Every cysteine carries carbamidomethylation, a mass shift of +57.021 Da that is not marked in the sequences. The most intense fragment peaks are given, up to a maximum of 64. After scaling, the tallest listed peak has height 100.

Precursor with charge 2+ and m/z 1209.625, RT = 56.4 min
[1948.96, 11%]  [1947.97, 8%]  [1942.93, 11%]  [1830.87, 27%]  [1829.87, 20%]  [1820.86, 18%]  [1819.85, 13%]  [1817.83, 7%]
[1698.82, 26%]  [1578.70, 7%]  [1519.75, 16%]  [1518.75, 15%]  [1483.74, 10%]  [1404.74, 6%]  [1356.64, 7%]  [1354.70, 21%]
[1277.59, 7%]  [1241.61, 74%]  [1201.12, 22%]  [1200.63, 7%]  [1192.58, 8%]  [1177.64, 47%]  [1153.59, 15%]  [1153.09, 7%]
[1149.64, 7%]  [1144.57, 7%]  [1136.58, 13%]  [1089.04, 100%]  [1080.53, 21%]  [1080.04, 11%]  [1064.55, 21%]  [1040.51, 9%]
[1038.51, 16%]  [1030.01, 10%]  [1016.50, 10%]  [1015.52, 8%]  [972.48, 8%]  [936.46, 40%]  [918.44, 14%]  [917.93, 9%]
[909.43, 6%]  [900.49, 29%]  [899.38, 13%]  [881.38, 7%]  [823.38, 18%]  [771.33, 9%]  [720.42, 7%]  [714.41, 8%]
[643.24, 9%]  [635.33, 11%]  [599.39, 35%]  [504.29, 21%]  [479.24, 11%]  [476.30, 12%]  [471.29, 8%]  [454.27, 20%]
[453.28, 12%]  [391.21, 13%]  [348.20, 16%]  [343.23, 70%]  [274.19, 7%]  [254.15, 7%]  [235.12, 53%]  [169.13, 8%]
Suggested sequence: IKPHLMSQELPEDWDKQPVK
Confidence: 0.99
Modifications: none
Formula: C109H172N28O32S
Monoisotopic mass: 2417.2413 Da
Backbone bonds with an ion: 17 of 19
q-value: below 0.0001
Protein: Protein disulfide-isomerase (P4HB, P07237)
Residues: 351-370
Protein's organism: Homo sapiens
Observed mass: 2417.235 Da
Order taken from the database: S7-Q8, P18-V19
Assignments: y18^2 = 1089.04, y10 = 1241.61, y3 = 343.23, internal PH = 235.12, b10 = 1177.64, y5 = 599.39, y7 = 900.49, y15 13C = 1830.87, y14 = 1698.82, parent-NH3^2 = 1201.12, y18-NH3^2 = 1080.53, b9 = 1064.55, y11 = 1354.70, y4-NH3 = 454.27, y15 = 1829.87, b15 13C = 1820.86, b17^2 = 1038.51, b13 13C = 1519.75, internal PHL = 348.20, b13 = 1518.75, y19^2 13C = 1153.59, b19^2 = 1136.58, b15 = 1819.85, b4 = 476.30, y4-H2O = 453.28, internal PHLM = 479.24, y16 = 1942.93, b16 13C = 1948.96, y18-H2O^2 = 1080.04, y12 = 1483.74, b17-NH3^2 = 1030.01, internal PEDWDK = 771.33, y17^2 = 1040.51, internal PEDWD = 643.24, y4 = 471.29, y8 = 1015.52, y6 = 714.41, b16 = 1947.97, b6 = 720.42, y9 = 1144.57, y19^2 = 1153.09, parent-H2O^2 = 1200.63, a10 = 1149.64

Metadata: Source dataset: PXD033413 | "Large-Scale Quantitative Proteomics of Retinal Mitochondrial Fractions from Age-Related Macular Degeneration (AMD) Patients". This sample is of Homo sapiens origin. Sample conditions: material: retinal pigment epithelium, organelle-enriched fraction; clinical group: no AMD (Minnesota Grading System stage 1). The proteins had been digested by trypsin. Spectra were acquired on Orbitrap Fusion Lumos.